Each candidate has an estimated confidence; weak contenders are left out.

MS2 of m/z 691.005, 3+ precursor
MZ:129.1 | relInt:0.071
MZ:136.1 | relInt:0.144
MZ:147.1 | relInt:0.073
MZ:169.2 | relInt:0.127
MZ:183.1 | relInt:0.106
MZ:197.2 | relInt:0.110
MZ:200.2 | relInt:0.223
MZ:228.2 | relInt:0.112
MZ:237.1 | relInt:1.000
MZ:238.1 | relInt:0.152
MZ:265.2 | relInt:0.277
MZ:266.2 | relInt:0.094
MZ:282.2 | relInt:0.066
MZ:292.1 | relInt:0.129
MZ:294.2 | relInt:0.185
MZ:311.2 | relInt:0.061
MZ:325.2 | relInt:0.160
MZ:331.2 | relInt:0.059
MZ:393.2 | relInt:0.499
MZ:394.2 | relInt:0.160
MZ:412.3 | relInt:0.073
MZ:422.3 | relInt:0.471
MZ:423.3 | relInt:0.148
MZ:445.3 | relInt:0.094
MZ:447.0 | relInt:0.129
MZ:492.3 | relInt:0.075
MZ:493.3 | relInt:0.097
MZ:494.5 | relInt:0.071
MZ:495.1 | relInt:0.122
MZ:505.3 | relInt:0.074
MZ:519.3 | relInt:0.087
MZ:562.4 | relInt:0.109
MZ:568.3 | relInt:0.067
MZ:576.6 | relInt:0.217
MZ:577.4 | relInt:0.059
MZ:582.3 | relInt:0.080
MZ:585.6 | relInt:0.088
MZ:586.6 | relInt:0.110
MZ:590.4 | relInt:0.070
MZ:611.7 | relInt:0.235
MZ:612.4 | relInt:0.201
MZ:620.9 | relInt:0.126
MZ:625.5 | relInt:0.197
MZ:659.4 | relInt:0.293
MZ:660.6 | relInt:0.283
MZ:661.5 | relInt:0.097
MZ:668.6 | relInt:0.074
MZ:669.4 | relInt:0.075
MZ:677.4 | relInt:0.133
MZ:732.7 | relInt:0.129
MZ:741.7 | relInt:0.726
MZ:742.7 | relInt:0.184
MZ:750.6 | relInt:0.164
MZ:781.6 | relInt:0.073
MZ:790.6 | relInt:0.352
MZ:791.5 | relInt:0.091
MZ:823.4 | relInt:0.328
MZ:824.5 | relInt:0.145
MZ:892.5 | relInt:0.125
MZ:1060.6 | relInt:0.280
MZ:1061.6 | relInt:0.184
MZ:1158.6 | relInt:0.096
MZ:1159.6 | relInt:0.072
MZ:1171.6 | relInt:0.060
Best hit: TYQVPPVQPAS(ph)PGSHNALK
Confidence: confident
Close rivals: none
Modified residues: phosphorylation on S11
Matched intensity: 46%
Backbone bonds with an ion: 9 of 18
Protein: WD repeat-containing protein 7 (Wdr7, Q920I9)
Residues: 1445-1463
Species: Mus musculus
Neutral mass: 2069.993 Da
Peak annotations:
mz,ion
147.1,y(1)
331.2,y(3)
445.3,y(4)
582.3,y(5)
823.4,y(8)
412.3,y(8)^2
1158.6,y(11)
790.6,y(15)^2
265.2,b(2)
393.2,b(3)
492.3,b(4)
129.1,y(1)-H2O
892.5,y(9)-H3PO4
447.0,y(9)-H3PO4^2
1060.6,y(11)-H3PO4
781.6,y(15)-H2O^2
668.6,b(6)-H2O
237.1,a(2)
741.7,y(14)^2 or y(15)-H3PO4^2
136.1,Y immonium
394.2,b(3) 13C
824.5,y(8) 13C
1159.6,y(11) 13C

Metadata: Species: Mus musculus. Data acquired on Orbitrap Fusion Lumos. MS2 resolution: low (0.5 m/z tolerance).